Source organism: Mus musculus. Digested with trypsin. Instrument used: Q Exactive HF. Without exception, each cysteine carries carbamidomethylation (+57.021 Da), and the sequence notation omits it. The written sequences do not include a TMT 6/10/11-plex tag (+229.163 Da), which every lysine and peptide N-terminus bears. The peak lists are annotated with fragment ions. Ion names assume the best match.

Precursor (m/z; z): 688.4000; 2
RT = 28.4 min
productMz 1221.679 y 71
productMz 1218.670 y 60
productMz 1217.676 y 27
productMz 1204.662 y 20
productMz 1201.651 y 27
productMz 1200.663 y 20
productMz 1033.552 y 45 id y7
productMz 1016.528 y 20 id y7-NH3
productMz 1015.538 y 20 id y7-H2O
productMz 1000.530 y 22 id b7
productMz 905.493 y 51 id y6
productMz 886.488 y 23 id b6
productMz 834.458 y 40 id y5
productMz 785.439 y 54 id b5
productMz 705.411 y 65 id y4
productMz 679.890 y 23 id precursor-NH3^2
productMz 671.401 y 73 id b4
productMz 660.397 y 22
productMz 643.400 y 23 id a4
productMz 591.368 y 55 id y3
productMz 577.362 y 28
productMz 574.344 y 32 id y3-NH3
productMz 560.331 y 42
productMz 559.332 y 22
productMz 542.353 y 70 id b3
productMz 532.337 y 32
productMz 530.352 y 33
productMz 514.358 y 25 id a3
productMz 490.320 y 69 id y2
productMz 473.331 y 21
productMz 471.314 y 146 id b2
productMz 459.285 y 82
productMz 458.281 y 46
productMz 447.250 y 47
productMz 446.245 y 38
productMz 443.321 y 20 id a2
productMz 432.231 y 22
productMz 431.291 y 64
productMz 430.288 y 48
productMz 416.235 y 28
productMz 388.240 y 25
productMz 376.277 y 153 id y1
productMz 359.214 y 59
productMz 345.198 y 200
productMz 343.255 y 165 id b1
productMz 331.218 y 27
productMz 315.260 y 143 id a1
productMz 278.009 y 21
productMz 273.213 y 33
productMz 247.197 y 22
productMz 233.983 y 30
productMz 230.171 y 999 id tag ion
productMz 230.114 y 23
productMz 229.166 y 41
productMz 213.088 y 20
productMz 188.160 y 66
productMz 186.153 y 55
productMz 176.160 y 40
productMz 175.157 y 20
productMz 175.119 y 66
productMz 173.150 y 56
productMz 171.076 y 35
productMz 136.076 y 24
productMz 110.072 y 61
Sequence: IQAENTNK [90%]
Share of listed intensity explained: 58%; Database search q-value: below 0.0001; From protein: B-cell receptor-associated protein 29 (Bcap29, Q61334); Species: Mus musculus; Neutral mass: 1374.785 Da